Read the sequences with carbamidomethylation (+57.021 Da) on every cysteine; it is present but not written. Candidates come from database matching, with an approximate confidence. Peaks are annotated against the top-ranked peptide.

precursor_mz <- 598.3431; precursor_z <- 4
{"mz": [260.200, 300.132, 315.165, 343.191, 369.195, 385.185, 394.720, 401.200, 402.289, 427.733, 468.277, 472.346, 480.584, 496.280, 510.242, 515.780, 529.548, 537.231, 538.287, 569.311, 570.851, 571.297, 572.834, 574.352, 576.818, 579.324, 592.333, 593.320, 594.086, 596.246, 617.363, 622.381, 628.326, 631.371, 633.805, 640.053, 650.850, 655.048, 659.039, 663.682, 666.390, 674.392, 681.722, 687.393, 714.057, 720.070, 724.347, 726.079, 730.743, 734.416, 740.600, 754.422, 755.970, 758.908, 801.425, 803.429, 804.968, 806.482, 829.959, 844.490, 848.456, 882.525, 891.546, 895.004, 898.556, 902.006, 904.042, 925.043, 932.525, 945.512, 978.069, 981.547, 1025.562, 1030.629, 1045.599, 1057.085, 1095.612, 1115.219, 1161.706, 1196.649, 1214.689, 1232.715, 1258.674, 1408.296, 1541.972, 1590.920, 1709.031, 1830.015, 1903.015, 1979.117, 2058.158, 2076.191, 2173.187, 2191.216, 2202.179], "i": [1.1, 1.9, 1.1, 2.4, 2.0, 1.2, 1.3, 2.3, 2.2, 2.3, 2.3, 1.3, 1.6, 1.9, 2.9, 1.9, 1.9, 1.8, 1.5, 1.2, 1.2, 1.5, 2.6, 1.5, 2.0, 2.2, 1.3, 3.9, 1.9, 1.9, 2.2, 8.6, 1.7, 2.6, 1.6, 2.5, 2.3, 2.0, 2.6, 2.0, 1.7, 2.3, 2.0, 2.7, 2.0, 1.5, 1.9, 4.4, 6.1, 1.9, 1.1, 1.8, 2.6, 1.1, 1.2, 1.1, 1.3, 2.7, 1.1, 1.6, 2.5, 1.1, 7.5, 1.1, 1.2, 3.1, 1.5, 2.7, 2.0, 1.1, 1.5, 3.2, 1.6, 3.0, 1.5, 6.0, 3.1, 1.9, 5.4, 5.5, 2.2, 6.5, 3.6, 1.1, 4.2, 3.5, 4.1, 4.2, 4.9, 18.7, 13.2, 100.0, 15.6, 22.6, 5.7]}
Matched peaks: 891.55 -> y7; 1161.71 -> y9; 1232.72 -> y10; 804.97 -> y13^2; 1979.12 -> y16; 2076.19 -> y17; 1095.61 -> y18^2; 730.74 -> y18^3; 315.17 -> b3; 1030.63 -> y8-NH3; 572.83 -> y9-NH3^2; 1590.92 -> y13-H2O; 981.55 -> y16-NH3^2; 2058.16 -> y17-H2O; 2173.19 -> y18-NH3; 571.30 -> b10-NH3^2; 594.09 -> precursor-NH3^4
First choice: SLNPN[Deamidated]RVTFKANRPFLVFIR
Confidence: about even
Neutral mass: 2389.343 Da

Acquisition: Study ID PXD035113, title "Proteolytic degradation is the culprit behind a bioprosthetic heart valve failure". The analysed material came from Homo sapiens. Digested with trypsin. The data come from maXis.